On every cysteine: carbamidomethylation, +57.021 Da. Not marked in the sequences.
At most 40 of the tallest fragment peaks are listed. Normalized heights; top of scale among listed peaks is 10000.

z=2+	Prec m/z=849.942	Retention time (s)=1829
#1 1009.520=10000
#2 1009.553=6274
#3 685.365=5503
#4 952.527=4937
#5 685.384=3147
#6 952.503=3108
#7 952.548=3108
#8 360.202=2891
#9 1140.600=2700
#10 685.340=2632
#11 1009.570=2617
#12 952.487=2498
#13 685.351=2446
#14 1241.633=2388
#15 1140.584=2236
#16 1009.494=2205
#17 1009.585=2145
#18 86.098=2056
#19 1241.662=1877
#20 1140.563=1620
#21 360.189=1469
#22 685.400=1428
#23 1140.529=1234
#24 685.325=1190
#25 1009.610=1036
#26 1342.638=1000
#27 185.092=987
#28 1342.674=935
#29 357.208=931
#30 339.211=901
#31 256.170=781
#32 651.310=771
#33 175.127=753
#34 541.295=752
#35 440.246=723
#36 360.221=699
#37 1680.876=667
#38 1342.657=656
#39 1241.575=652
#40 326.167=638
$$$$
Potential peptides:
1. AALTTTMGPGIPLDANR, 99%
PTMs: none
Formula: C72H123N21O24S
Bonds covered: 8 of 16
Source protein: Large ribosomal subunit protein uL1 (rplA, A0A423V2J2)
Position in protein: 211-227
Taxon: Streptomyces globisporus
Precursor neutral mass: 1697.869 Da
Order not fixed by the main ion series: A1-L3, P9-I11, P12-D14, A15-R17
Annotated peaks:
* 86.098 = immonium L/I
* 256.170 = b3
* 357.208 = b4
* 360.202 = y3
* 440.246 = b5-H2O
* 541.295 = b6-H2O
* 685.365 = y6
* 952.527 = y9
* 1009.553 = y10
* 1140.584 = y11
* 1241.633 = y12
* 1342.674 = y13

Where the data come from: Species: Streptomyces globisporus. Mycelium sonicated in ammonium bicarbonate, TCA/acetone precipitation, DTT reduction, iodoacetamide alkylation, trypsin/LysC digestion; microflow C18 LC (90 min gradient) on a TripleTOF 5600, positive ESI, data-dependent acquisition. Proteins were digested with trypsin. The mass spectrometer used for acquisition was TripleTOF 5600.